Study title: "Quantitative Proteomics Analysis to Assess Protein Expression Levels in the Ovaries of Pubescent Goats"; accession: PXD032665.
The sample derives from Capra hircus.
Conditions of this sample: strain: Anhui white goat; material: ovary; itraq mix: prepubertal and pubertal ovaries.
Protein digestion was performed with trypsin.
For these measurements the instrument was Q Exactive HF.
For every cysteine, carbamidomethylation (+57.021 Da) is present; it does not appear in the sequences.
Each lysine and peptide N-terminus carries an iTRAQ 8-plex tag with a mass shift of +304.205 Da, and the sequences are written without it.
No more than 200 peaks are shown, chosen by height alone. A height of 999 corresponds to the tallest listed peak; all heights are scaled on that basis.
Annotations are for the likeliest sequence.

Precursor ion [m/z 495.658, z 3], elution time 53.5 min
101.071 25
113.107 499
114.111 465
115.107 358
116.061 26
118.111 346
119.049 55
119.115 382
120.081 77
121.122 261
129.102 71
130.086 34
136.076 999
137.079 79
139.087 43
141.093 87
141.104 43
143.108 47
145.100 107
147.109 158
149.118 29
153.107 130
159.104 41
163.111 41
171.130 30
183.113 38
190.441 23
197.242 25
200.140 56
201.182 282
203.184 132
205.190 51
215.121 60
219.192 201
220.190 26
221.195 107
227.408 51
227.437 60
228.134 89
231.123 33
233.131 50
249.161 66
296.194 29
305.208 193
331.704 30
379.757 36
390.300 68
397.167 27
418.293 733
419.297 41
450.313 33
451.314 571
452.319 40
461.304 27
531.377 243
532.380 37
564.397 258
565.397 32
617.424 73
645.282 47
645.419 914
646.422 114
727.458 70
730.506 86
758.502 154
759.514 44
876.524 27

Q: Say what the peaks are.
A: 113.107: tag reporter | 114.111: tag reporter | 115.107: tag reporter | 118.111: tag reporter | 119.115: tag reporter | 121.122: tag reporter | 136.076: immonium Y | 137.079: immonium Y 13C | 200.140: int. LN-28 | 228.134: int. LN | 305.208: tag ion | 390.300: a1 | 418.293: b1 | 419.297: b1 13C | 451.314: y1 | 452.319: y1 13C | 531.377: b2 | 532.380: b2 13C | 564.397: y2 | 565.397: y2 13C | 617.424: a3 | 645.419: b3 | 646.422: b3 13C | 727.458: y3 | 730.506: a4 | 758.502: b4

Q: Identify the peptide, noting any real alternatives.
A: LLNLYIK - confident

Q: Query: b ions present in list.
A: b1, b2, b3 and b4.

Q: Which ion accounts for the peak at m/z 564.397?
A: m/z 564.397 is assigned as y2, that is, the last 2 residues (IK), charge 1+.

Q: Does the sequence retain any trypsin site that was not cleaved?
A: No missed sites.

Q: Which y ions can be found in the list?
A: y1, y2 and y3.